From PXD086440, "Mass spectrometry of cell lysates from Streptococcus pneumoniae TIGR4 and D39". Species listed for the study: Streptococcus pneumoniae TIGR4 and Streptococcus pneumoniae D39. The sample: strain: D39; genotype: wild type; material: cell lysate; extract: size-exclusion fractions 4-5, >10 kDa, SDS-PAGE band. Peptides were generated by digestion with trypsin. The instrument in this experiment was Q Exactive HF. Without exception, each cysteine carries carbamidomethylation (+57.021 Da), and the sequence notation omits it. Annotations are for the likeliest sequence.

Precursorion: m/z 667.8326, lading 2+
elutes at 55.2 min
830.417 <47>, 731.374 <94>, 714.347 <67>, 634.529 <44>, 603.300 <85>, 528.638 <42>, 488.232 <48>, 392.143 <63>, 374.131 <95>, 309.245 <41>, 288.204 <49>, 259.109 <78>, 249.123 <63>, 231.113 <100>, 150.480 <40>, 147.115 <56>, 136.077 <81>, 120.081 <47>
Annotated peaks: 120.08 is immonium F, 147.12 is y1, 249.12 is a2, 259.11 is b2-H2O, 374.13 is b3-H2O, 392.14 is b3, 603.30 is y5, 714.35 is b6-H2O, 731.37 is y6
Proposed peptide: EFDLVQAQQEK [probable]
Chemical formula: C58H91N15O21
Mass error: -0.6 ppm
Intensity explained: 57%
Backbone bonds with an ion: 4 of 10
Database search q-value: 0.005
Neutral mass: 1333.651 Da
Stretches of unproven order: E1-D3, L4-V5, A7-E10